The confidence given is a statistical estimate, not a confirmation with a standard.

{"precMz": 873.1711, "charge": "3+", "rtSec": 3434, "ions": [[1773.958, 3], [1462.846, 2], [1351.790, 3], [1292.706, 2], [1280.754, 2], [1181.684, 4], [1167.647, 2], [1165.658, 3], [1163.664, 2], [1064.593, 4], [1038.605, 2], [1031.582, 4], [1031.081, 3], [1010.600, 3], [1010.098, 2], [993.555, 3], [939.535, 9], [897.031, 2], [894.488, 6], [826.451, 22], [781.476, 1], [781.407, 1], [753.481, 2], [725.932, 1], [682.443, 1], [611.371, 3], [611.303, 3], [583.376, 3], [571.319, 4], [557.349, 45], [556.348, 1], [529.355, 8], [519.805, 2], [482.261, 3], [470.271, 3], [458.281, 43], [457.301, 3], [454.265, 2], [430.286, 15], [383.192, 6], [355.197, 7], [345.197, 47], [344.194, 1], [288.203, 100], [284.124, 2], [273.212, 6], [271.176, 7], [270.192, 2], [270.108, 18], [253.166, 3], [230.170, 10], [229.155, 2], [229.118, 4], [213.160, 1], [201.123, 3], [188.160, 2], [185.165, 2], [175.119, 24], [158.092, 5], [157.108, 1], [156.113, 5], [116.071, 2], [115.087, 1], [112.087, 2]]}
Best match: [TMT6plex]-DIVPGDIVEVAVGD[Dehydrated]K[TMT6plex]VPADIR (65%) or [TMT6plex]-DIVPGDIVEVAVGD[Dehydrated]K[TMT6plex]VPADLR (20%)
I/L variants: identical fragment masses.
Precursor neutral mass: 2616.491 Da
Peak annotations, assuming the first: 175.119 = y1 | 288.203 = y2 | 571.319 = y5 | 1181.684 = y9 | 1280.754 = y10 | 1351.790 = y11 | 725.932 = y12++ | 1031.081 = y18++ | 345.197 = b1 | 458.281 = b2 | 557.349 = b3 | 826.451 = b6 | 939.535 = b7 | 1038.605 = b8 | 1167.647 = b9 | 1165.658 = b19++ | 157.108 = y1-H2O | 158.092 = y1-NH3 | 270.192 = y2-H2O | 271.176 = y2-NH3 | 1163.664 = y9-H2O | 430.286 = a2 | 529.355 = a3 | 185.165 = int(IV-CO) | 201.123 = int(DI-CO) | 213.160 = int(IV) | 229.118 = int(DI) | 270.108 = int(PGD) | 284.124 = int(PAD) | 383.192 = int(PGDI) | 482.261 = int(PGDIV) | 611.303 = int(PGDIVE) | 611.371 = int(VGD[Dehydrated]K[TMT6plex]) | 112.087 = imm(R-NH3) | 230.170 = intact tag | 1031.582 = y18++ isotope

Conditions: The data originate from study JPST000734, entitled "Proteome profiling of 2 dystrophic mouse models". Derived from Mus musculus. Protein digestion was performed with trypsin. Run on Q Exactive, fragmented with HCD.